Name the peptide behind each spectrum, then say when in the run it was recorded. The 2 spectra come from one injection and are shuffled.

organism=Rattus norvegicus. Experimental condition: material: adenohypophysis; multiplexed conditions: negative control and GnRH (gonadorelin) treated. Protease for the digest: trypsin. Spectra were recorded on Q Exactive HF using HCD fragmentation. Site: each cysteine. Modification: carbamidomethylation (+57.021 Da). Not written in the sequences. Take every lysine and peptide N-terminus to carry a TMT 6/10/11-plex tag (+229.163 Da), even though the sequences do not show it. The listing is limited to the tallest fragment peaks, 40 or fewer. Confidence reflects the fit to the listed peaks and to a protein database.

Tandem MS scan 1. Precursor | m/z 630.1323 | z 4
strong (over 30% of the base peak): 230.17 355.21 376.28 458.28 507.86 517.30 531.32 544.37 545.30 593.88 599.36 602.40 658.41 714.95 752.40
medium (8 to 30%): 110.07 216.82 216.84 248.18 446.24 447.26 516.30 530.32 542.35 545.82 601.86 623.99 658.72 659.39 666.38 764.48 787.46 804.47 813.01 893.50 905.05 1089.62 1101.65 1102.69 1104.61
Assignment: PRPEPSPVIEGDLKPAK (0.99)
Assignments: 507.86: y5^2+ | 230.17: intact tag | 544.37: y3 | 714.95: y9^2+ | 355.21: b4^2+ | 658.41: y8^2+ | 752.40: b12^2+ | 376.28: y1 | 593.88: y7^2+ | 658.72: b14^3+ | 601.86: b9^2+ | 447.26: b6^2+ | 666.38: b10^2+ | 813.01: y11^2+ | 905.05: y13^2+ | 893.50: b6 | 1089.62: b8 | 542.35: y11^3+ | 764.48: y10^2+
Recorded at 33.5 min

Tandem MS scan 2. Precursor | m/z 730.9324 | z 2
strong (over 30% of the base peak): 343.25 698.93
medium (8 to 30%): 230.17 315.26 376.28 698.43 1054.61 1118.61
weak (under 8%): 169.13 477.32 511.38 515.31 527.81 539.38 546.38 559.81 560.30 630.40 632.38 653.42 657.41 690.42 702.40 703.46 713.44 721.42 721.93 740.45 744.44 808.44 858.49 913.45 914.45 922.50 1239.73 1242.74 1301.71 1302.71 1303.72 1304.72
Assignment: LPVNSPM[Oxidation]TK (0.90); or LPVNSP[Oxidation]MTK (0.10)
Positional isomers that this scan does not fully resolve.
Assignments (best match): 698.93: p-64^2+ | 343.25: b1 | 230.17: intact tag | 1054.61: y8-64 | 315.26: a1 | 1118.61: y8 | 376.28: y1 | 721.42: y4 | 657.41: y4-64 | 559.81: y8^2+ | 740.45: b5 | 721.93: p-18^2+ | 653.42: b4 | 858.49: y6-64 | 477.32: y2 | 527.81: y8-64^2+ | 539.38: b3 | 744.44: y5-64 | 922.50: y6 | 808.44: y5 | 511.38: a3
Recorded at 29.7 min